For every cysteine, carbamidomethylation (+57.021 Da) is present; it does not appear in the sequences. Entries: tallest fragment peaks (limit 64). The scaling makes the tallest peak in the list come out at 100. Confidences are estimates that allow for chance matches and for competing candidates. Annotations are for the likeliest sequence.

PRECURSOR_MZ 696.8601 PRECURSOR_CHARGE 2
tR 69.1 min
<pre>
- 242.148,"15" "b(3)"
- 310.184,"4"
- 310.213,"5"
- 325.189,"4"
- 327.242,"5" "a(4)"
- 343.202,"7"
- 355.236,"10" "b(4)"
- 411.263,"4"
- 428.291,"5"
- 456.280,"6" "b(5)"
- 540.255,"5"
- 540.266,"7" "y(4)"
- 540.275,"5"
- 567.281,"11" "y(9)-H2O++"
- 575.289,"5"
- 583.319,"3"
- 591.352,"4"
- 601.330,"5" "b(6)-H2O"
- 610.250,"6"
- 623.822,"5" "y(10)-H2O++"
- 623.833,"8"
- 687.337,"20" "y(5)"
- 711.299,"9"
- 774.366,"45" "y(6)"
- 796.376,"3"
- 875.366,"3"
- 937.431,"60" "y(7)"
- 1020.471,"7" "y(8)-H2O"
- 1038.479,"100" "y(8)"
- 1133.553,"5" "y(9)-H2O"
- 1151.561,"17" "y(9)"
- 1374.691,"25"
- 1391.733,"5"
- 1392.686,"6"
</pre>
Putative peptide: GAILTYSFTEYK
Confidence in the match: confident
Lower-ranked matches: -
PTMs: none
Formula: C66H97N13O20
Theoretical neutral mass: 1391.6973 Da
Explained intensity: 73%
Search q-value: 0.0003
Measured neutral mass: 1391.706 Da

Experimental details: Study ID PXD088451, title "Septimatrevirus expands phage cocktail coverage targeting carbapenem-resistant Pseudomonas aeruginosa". Proteins were proteolysed with trypsin. Acquisition instrument: timsTOF HT.